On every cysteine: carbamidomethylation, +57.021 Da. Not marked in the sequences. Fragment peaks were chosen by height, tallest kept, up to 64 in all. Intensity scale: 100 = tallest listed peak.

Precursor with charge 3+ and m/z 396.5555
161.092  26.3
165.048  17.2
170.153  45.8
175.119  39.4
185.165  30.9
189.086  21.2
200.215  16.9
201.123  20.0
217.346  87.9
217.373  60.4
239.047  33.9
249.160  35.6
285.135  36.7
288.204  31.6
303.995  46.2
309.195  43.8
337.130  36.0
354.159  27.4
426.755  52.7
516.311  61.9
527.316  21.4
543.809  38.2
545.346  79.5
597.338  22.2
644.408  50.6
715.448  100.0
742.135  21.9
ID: TSFHAVGSILR
Match probability: 99%
Theoretical neutral mass: 1186.6459 Da; Bond coverage: 8 of 10; Source protein: Mitochondrial 2-oxoglutarate/malate carrier protein (slc25a11, Q6IQ89); Location: 57-67; Organism: Danio rerio; Observed mass: 1186.645 Da; Order not fixed by the main ion series: G7-I9
Marked peaks: [(161.092, "a(2)"), (175.119, "y(1)"), (189.086, "b(2)"), (288.204, "y(2)"), (426.755, "y(8)++"), (543.809, "y(10)++"), (545.346, "y(5)"), (644.408, "y(6)"), (715.448, "y(7)")]

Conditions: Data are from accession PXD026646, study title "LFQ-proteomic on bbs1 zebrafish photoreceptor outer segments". The sample derives from Danio rerio. Recorded for this sample: material: photoreceptor outer segments (retina); genotype: bbs1 knockout; time: adult, 5 months; extract: sucrose gradient enriched outer segments. Digestion of the proteins employed trypsin. Fragmentation: HCD; instrument: Q Exactive HF.